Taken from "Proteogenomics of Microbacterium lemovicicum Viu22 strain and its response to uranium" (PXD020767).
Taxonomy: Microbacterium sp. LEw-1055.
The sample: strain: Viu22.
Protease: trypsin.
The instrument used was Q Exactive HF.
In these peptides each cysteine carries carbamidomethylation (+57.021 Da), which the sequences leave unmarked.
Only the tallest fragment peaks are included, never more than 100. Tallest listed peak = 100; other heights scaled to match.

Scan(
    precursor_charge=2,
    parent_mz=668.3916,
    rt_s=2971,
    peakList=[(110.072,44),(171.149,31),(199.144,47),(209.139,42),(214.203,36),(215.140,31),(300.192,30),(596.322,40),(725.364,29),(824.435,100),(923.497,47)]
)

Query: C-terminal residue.
Arginine, R.

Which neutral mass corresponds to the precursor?
1334.769 Da, obtained as 2 × (m/z − 1.00728).

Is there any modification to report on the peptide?
No, none.

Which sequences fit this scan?
VVTLVVEHAVNR [99%]

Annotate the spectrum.
mz,ion
110.072,immonium H
171.149,a2
199.144,b2
215.140,int. TL
300.192,b3
596.322,y5
725.364,y6
824.435,y7
923.497,y8

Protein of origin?
AAA family ATPase (DC432_05795, A0A2T7WNH3, Microbacterium testaceum), residues 968 to 979; number of other genes with the same peptide: 1.